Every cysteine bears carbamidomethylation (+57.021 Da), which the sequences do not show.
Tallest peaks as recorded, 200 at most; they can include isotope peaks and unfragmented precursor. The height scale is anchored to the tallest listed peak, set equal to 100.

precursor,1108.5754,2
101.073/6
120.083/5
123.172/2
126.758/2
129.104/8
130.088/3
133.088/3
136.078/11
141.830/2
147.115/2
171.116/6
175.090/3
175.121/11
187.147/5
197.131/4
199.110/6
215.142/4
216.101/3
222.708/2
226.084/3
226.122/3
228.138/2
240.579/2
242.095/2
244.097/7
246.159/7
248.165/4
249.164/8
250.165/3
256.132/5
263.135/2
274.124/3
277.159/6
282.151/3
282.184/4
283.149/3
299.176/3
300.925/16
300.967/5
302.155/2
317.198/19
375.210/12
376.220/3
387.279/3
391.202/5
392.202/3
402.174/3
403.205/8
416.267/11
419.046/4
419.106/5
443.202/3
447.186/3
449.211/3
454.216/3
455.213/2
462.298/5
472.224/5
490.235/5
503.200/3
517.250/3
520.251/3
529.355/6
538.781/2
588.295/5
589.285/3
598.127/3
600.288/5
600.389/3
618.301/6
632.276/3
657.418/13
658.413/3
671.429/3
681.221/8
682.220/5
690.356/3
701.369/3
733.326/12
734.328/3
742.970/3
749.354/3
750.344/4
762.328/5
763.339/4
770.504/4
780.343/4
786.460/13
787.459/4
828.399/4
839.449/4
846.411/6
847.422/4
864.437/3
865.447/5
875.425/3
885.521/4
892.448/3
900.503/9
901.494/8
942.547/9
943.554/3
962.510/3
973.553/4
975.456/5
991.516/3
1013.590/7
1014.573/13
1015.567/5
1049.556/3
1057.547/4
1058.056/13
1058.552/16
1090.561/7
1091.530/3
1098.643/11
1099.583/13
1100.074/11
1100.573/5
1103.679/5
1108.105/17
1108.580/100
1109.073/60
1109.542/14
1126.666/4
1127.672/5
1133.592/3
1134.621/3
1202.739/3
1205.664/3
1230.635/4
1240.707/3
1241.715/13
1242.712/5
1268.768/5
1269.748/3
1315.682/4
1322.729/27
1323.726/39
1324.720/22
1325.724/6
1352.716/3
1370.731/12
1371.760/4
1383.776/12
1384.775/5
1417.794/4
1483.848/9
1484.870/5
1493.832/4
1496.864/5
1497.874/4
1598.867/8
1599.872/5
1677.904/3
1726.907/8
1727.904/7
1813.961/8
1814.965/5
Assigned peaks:
1108.580	p(2+)
1109.073	p(2+) iso1
317.198	y3
1058.552	y21(2+) iso1
1058.056	y21(2+)
1241.715	y12
657.418	y7
1099.583	p-H2O(2+)
786.460	y8
375.210	a4
733.326	b8
175.121	y1
416.267	y4
1483.848	y14
900.503	y9
403.205	b4
1726.907	y17
1813.961	y18
1598.867	y15
1727.904	y17 iso1
246.159	y2
244.097	internal GAD
1013.590	y10
618.301	b7
846.411	b9
171.116	a2
199.110	b2
529.355	y5
120.083	immonium F
1814.965	y18 iso1
600.288	b7-H2O
256.132	b3
1242.712	y12 iso1
490.235	b5
1599.872	y15 iso1
1127.672	y11 iso1
975.456	b10
472.224	b5-H2O
847.422	b9 iso1
1126.666	y11
787.459	y8 iso1
828.399	b9-H2O
734.328	b8 iso1
600.389	y6
216.101	internal SGA
517.250	internal PGFSGA
228.138	a3
302.155	internal PGF
Likeliest peptide: TPGFSGADLEN[+0.9840]LLNEGALVAAR
How sure: 0.50
Other candidates: TPGFSGADLENLLN[+0.9840]EGALVAAR 0.50
Too few site-determining ions to place the modification firmly.
Protein: ATP-dependent zinc metalloprotease FtsH (ftsH, A0A1D2KGM4); Organism: Brochothrix thermosphacta; Neutral mass: 2215.136 Da

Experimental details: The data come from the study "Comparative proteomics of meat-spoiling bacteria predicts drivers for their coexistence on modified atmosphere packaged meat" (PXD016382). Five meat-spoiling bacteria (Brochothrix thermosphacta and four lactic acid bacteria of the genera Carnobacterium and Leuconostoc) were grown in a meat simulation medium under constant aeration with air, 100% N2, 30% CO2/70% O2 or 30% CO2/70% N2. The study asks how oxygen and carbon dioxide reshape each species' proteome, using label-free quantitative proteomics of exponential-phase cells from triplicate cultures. Sample details: material: bacterial cells; medium: meat simulation medium; time: exponential growth phase. Digestion enzyme: trypsin. Which instrument and fragmentation? Q Exactive HF-X and HCD.